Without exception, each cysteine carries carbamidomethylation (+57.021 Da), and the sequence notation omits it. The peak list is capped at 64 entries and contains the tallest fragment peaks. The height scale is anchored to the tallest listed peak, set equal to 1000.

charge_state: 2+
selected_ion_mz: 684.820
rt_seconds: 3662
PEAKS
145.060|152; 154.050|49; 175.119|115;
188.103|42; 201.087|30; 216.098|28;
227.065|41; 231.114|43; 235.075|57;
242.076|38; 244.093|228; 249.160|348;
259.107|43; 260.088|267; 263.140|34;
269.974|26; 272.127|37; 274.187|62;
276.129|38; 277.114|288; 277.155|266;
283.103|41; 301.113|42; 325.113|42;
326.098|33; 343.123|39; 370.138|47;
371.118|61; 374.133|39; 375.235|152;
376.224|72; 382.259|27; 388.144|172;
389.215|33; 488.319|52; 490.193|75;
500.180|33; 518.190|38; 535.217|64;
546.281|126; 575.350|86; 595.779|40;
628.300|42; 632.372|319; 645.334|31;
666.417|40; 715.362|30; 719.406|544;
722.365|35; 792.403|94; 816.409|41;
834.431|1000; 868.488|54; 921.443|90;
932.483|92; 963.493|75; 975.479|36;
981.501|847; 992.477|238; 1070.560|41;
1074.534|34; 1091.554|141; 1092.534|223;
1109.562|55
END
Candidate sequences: {"SGDQFDSGSLTVR": "probable"}
Modified residues: none | Calculated mass: 1367.6317 Da | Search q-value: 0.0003
What each peak is:
- 145.060: b2
- 175.119: y1
- 216.098: int DQ-CO
- 242.076: b3-H2O
- 244.093: int DQ
- 260.088: b3
- 274.187: y2
- 301.113: int GDQ
- 370.138: b4-H2O
- 371.118: b4-NH3
- 375.235: y3
- 388.144: b4
- 488.319: y4
- 518.190: b5-NH3
- 535.217: b5
- 546.281: y10-H2O++
- 575.350: y5
- 632.372: y6
- 719.406: y7
- 834.431: y8
- 963.493: y9-H2O
- 981.501: y9
- 1091.554: y10-H2O
- 1092.534: y10-NH3
- 1109.562: y10

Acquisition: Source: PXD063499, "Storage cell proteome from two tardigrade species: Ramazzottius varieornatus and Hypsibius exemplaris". Species listed for the study: Ramazzottius varieornatus and Hypsibius exemplaris. The sample: material: storage cells; treatment: starved 48 h. Digestion protease: trypsin. The measurements used Orbitrap Exploris 480 as the mass spectrometer and HCD for fragmentation.